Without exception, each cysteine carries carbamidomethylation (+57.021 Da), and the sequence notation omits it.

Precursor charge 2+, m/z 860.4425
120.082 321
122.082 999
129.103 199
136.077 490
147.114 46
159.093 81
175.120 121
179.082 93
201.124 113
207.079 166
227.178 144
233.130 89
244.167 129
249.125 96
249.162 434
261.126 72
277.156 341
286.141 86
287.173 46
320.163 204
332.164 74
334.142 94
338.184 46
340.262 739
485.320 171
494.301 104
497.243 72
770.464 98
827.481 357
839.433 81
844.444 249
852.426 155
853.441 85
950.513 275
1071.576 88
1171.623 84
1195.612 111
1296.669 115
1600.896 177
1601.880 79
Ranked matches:
1. IYFTGSTPMEVSLFK | very high
Mods: none | Molecular formula: C81H122N16O23S | Monoisotopic mass: 1718.8589 Da | Mass error: +6.7 ppm | Neutral mass: 1718.870 Da | Order taken from the database: I1-Y2, G5-T7, P8-V11, S12-F14
Ion assignments: 136.077 [Y immonium] | 249.162 [a2] | 277.156 [b2] | 120.082 [F immonium] | 950.513 [y8] | 129.103 [y1-H2O] | 1296.669 [y12] | 1195.612 [y11] | 494.301 [y4] | 286.141 [int(STP)] | 147.114 [y1]

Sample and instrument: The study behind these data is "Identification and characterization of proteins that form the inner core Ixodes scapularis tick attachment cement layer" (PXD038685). Species in the dataset: Ixodes scapularis and Oryctolagus cuniculus. Sample details: extract: urea protein extract, trypsin digest. Protease used: trypsin. These spectra were measured on Q Exactive HF.